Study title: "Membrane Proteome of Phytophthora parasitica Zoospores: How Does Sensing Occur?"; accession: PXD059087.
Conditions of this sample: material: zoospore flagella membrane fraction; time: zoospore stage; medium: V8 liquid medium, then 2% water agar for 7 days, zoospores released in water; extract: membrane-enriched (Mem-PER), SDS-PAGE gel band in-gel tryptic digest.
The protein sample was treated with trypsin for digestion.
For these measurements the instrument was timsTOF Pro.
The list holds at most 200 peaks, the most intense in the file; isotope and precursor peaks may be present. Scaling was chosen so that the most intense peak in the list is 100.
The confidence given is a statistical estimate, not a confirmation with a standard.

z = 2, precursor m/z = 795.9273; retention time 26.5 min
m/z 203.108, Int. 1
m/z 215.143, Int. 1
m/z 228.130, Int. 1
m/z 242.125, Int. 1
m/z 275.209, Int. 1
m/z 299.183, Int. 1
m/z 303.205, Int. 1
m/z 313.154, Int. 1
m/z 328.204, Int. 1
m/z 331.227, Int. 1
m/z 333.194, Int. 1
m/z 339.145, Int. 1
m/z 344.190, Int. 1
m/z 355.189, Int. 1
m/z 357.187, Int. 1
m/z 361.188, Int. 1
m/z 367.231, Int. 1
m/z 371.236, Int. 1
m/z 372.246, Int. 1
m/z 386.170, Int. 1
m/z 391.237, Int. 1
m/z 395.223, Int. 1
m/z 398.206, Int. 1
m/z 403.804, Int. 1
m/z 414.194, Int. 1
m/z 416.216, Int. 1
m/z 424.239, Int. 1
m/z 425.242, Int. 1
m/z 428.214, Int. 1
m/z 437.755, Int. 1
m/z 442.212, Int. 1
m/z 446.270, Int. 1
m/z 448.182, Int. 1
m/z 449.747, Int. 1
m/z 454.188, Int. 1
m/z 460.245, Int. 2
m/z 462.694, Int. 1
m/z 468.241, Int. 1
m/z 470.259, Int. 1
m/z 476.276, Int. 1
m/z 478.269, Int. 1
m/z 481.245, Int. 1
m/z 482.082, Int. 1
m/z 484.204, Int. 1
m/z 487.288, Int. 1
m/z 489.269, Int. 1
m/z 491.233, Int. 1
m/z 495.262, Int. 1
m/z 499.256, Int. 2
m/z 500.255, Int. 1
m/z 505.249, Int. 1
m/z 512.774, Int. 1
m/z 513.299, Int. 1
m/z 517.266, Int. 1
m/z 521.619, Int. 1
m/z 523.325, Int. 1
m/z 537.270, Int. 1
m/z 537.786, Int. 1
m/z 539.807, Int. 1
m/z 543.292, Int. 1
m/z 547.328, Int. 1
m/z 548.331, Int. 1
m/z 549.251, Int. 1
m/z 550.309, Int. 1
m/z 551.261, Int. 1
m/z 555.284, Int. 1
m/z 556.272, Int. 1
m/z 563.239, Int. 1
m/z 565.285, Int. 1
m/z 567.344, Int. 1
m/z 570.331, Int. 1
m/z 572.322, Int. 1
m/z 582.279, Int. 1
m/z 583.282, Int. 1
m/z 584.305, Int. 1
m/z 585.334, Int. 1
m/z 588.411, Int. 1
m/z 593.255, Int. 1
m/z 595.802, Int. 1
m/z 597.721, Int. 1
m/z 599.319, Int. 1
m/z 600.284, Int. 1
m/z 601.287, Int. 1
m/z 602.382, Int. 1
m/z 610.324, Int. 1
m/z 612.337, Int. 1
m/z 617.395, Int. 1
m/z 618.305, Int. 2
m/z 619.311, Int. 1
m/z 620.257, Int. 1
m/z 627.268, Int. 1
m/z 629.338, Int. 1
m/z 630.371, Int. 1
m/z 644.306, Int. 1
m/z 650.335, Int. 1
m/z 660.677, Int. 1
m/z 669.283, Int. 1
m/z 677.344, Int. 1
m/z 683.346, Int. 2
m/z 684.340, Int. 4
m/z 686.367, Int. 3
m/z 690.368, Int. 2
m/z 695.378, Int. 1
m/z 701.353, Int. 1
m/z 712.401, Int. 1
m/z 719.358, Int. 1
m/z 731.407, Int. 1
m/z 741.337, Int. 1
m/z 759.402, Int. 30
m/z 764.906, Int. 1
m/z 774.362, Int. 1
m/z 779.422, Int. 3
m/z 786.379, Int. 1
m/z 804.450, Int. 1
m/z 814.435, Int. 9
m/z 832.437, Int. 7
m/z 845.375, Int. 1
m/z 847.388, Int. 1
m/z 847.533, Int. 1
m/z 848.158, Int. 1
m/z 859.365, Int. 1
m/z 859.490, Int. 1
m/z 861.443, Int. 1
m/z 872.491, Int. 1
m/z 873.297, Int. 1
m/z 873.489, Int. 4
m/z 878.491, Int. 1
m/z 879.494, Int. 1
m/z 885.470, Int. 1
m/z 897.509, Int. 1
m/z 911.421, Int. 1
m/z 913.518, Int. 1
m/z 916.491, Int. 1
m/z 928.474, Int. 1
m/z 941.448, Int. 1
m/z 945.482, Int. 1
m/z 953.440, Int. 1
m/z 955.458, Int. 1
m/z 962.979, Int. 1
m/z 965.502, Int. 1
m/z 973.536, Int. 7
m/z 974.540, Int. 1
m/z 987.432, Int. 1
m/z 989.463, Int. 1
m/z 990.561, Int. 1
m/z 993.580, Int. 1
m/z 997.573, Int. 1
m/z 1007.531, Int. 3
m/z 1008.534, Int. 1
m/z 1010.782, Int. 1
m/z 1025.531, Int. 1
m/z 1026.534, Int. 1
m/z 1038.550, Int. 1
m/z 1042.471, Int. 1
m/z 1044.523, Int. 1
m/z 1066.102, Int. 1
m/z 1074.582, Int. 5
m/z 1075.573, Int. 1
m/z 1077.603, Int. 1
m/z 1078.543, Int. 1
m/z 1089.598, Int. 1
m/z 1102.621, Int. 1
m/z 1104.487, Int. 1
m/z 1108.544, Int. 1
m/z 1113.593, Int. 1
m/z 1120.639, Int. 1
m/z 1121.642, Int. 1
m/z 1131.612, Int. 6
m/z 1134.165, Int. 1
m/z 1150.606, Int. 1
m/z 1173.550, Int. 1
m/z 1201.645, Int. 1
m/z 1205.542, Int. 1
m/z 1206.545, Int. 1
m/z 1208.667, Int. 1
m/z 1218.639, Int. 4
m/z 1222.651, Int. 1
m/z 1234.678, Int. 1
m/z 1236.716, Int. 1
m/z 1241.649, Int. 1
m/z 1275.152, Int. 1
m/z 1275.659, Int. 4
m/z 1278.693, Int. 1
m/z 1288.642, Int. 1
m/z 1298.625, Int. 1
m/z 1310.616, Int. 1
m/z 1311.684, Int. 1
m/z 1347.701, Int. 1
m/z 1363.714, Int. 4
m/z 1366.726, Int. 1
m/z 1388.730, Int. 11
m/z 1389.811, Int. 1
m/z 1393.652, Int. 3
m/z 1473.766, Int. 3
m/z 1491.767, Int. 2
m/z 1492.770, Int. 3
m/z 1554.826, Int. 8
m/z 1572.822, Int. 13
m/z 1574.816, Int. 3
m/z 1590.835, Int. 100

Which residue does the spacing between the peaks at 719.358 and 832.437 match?
That is a gap of 113.079, so it matches leucine or isoleucine (L/I) (residue mass 113.084).

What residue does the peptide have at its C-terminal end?
Arginine, R.

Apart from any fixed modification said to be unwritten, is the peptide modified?
No.

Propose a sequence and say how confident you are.
TTLGSGTTIPDTLASR (0.99)

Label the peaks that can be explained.
  333.194 y(3)
  446.270 y(4)
  460.245 b(5)
  478.269 y(9)-18^2
  489.269 a(6)
  499.256 b(6)-18
  500.255 b(6)-18 M+1
  517.266 b(6)
  537.786 y(10)^2
  547.328 y(5)
  548.331 y(5) M+1
  618.305 b(7)
  619.311 b(7) M+1
  629.338 y(13)-18^2
  686.367 y(14)-17^2
  701.353 b(8)-18
  719.358 b(8)
  759.402 y(7)
  804.450 a(9)
  814.435 b(9)-18
  832.437 b(9)
  872.491 y(8)
  973.536 y(9)
  974.540 y(9) M+1
  1044.523 b(11)
  1074.582 y(10)
  1113.593 y(11)-18
  1131.612 y(11)
  1218.639 y(12)
  1275.659 y(13)
  1311.684 b(14)-18
  1388.730 y(14)
  1590.835 p

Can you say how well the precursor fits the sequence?
The expected m/z is 795.9203, making the error +8.8 ppm.

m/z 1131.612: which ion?
The ion at m/z 1131.612 is y(11), corresponding to the last 11 residues (GTTIPDTLASR), charge 1+.